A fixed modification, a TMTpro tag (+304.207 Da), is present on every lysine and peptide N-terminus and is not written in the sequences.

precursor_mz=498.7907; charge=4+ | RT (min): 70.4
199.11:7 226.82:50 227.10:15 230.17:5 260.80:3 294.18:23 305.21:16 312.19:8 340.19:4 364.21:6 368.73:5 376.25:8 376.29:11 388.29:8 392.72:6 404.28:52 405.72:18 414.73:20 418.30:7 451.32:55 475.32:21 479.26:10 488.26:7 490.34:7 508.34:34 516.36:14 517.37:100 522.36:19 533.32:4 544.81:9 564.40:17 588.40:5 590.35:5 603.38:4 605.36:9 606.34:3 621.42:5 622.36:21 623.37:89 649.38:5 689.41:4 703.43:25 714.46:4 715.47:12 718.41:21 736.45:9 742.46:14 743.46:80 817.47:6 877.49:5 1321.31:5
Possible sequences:
* LDGHTFIPDAVAK (prob. 98%)
PTMs: only the fixed ones; Precursor error: -0.0 ppm; Bond coverage: 10 of 12; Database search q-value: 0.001; Species: Bdellovibrio bacteriovorus; Order taken from the database: P8-A10
Assignments:
199.11 7 ?
226.82 50 ?
227.10 15 ?
230.17 5 ?
260.80 3 ?
294.18 23 ?
305.21 16 whole tag
312.19 8 ?
340.19 4 ?
364.21 6 b4(2+)
368.73 5 ?
376.25 8 ?
376.29 11 ?
388.29 8 ?
392.72 6 ?
404.28 52 ?
405.72 18 b5-H2O(2+)
414.73 20 b5(2+)
418.30 7 b1
451.32 55 y1
475.32 21 ?
479.26 10 b6-H2O(2+)
488.26 7 b6(2+)
490.34 7 ?
508.34 34 ?
516.36 14 ?
517.37 100 ?
522.36 19 y2
533.32 4 b2
544.81 9 b7(2+)
564.40 17 ?
588.40 5 ?
590.35 5 b3
603.38 4 ?
605.36 9 ?
606.34 3 ?
621.42 5 y3
622.36 21 ?
623.37 89 ?
649.38 5 ?
689.41 4 ?
703.43 25 ?
714.46 4 ?
715.47 12 ?
718.41 21 ?
736.45 9 ?
742.46 14 ?
743.46 80 ?
817.47 6 ?
877.49 5 ?
1321.31 5 ?

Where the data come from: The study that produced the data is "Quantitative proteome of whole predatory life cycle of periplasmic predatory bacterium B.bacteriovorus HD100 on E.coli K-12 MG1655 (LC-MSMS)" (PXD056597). The sample comes from Bdellovibrio bacteriovorus HD100. Sample details: strain: HD100 and K-12 MG1655; material: cell pellet; genotype: wild type; medium: Ca/HEPES buffer. The protease here was trypsin. Spectrometer: Orbitrap Fusion Lumos.